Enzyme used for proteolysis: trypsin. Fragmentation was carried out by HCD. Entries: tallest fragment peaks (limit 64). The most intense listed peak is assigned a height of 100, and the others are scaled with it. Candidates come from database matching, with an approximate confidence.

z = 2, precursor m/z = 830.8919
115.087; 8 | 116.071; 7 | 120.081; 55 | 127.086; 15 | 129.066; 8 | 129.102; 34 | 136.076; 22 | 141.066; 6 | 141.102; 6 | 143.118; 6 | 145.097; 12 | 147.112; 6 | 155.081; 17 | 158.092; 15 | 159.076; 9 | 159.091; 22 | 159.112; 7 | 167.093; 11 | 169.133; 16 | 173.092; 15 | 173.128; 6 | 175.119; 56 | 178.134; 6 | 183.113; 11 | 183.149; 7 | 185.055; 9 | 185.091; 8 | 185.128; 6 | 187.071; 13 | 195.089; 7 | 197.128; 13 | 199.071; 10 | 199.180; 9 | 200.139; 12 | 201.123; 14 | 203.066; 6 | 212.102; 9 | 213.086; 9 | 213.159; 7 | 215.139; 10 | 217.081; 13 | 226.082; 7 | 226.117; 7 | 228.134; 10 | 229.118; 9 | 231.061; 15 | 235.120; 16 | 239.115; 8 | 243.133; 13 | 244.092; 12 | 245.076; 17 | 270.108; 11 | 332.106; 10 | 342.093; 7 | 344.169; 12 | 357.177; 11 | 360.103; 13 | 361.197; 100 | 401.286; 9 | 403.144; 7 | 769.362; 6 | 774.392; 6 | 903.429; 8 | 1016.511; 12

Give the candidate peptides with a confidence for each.
ATDDEILENIADWR (confident)

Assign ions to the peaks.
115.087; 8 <unassigned> | 116.071; 7 <unassigned> | 120.081; 55 <unassigned> | 127.086; 15 <unassigned> | 129.066; 8 <unassigned> | 129.102; 34 <unassigned> | 136.076; 22 <unassigned> | 141.066; 6 <unassigned> | 141.102; 6 <unassigned> | 143.118; 6 <unassigned> | 145.097; 12 <a2> | 147.112; 6 <unassigned> | 155.081; 17 <b2-H2O> | 158.092; 15 <y1-NH3> | 159.076; 9 <unassigned> | 159.091; 22 <Imm-W> | 159.112; 7 <unassigned> | 167.093; 11 <unassigned> | 169.133; 16 <unassigned> | 173.092; 15 <b2> | 173.128; 6 <unassigned> | 175.119; 56 <y1> | 178.134; 6 <unassigned> | 183.113; 11 <unassigned> | 183.149; 7 <unassigned> | 185.055; 9 <unassigned> | 185.091; 8 <unassigned> | 185.128; 6 <unassigned> | 187.071; 13 <unassigned> | 195.089; 7 <unassigned> | 197.128; 13 <unassigned> | 199.071; 10 <unassigned> | 199.180; 9 <unassigned> | 200.139; 12 <unassigned> | 201.123; 14 <unassigned> | 203.066; 6 <unassigned> | 212.102; 9 <unassigned> | 213.086; 9 <unassigned> | 213.159; 7 <unassigned> | 215.139; 10 <unassigned> | 217.081; 13 <unassigned> | 226.082; 7 <unassigned> | 226.117; 7 <unassigned> | 228.134; 10 <unassigned> | 229.118; 9 <unassigned> | 231.061; 15 <unassigned> | 235.120; 16 <unassigned> | 239.115; 8 <unassigned> | 243.133; 13 <unassigned> | 244.092; 12 <unassigned> | 245.076; 17 <unassigned> | 270.108; 11 <b3-H2O> | 332.106; 10 <int TDD> | 342.093; 7 <int DDE-H2O> | 344.169; 12 <y2-NH3> | 357.177; 11 <int LEN> | 360.103; 13 <int DDE> | 361.197; 100 <y2> | 401.286; 9 <unassigned> | 403.144; 7 <b4> | 769.362; 6 <unassigned> | 774.392; 6 <y6> | 903.429; 8 <y7> | 1016.511; 12 <y8>

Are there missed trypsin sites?
No missed cleavages.